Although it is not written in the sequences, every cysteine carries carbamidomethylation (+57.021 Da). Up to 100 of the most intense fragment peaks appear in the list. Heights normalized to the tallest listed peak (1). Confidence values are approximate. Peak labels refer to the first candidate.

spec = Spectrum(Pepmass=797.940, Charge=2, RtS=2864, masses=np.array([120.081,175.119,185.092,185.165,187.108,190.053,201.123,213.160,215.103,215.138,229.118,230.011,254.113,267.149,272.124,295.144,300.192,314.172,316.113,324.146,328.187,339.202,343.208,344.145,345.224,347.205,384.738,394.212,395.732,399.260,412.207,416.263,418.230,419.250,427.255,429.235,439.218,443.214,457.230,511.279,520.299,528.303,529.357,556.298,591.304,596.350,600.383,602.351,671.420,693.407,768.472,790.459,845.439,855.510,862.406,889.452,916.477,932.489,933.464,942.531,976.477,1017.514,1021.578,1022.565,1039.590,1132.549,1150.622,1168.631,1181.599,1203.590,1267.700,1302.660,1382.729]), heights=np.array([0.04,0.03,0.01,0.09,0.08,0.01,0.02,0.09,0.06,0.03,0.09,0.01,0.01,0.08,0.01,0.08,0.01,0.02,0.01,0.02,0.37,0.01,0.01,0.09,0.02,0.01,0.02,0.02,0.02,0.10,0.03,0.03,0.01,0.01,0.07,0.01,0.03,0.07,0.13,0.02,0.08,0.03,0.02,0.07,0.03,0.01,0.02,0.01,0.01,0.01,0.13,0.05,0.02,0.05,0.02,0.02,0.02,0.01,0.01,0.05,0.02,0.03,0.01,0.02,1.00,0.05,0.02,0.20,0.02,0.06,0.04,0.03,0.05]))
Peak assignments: y1 175.119, PS internal 185.092, a2 185.165, DV-CO internal 187.108, LD-CO internal 201.123, b2 213.160, DV internal 215.103, LD internal 229.118, PSS-H2O internal 254.113, PSS internal 272.124, a3 300.192, b3 328.187, DVE internal 344.145, y3 345.224, y8^2+ 384.738, a4 399.260, y4 416.263, y9-H2O^2+ 419.250, b4 427.255, LDVE internal 457.230, y11^2+ 520.299, a5 528.303, b5 556.298, y6 600.383, y7 671.420, y8 768.472, y9 855.510, y10 942.531, y11-H2O 1021.578, y11-NH3 1022.565, y11 1039.590, y12-H2O 1150.622, y12 1168.631, y13 1267.700, y14 1382.729
Proposed sequence: VLDVEPSSPAALAGLR
Conf.: 99%
Modifications: none
Measured neutral mass: 1593.865 Da

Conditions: The sample originates from Homo sapiens. MS/MS fragmentation: HCD.